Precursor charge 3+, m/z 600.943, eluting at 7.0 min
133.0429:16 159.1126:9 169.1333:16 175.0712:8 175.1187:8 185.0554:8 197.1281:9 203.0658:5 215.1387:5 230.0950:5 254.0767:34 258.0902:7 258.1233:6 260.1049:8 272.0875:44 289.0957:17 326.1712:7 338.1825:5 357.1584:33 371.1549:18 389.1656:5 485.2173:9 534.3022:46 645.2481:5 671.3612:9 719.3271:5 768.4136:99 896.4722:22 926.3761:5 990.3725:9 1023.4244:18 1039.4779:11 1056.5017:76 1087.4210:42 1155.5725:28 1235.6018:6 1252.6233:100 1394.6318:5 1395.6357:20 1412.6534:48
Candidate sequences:
1. DSSVC[Carbamidomethyl]PVC[Carbamidomethyl]QPHPVYR - confident
Mods: carbamidomethylation on C5 and carbamidomethylation on C8 | Chemical formula: C76H117N23O24S2 | Backbone bonds with an ion: 11 of 14 | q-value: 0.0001 | Measured neutral mass: 1799.807 Da | Order not fixed by the main ion series: D1-S2, S3-V4, P12-V13
Peak labels: y1 at 175.1187; y2 at 338.1825; y4 at 534.3022; y5 at 671.3612; y6 at 768.4136; y7 at 896.4722; y8 at 1056.5017; y9 at 1155.5725; y10 at 1252.6233; y11 at 1412.6534; b2 at 203.0658; b4 at 389.1656; y8-NH3 at 1039.4779; y10-NH3 at 1235.6018; y11-NH3 at 1395.6357; b2-H2O at 185.0554; b3-H2O at 272.0875; b4-H2O at 371.1549; a2 at 175.0712; int. PV-CO at 169.1333; int. PV at 197.1281; int. C[Carbamidomethyl]P-CO at 230.0950; int. C[Carbamidomethyl]P at 258.0902; int. VC[Carbamidomethyl] at 260.1049; int. C[Carbamidomethyl]Q at 289.0957; int. VC[Carbamidomethyl]P at 357.1584; int. PVC[Carbamidomethyl]Q at 485.2173; int. PVC[Carbamidomethyl]QPH at 719.3271; imm. C(cam) at 133.0429

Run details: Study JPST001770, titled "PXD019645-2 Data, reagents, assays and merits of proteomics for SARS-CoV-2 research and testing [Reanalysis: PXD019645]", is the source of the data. Proteolytic enzyme: trypsin. The instrument was Orbitrap Fusion Lumos.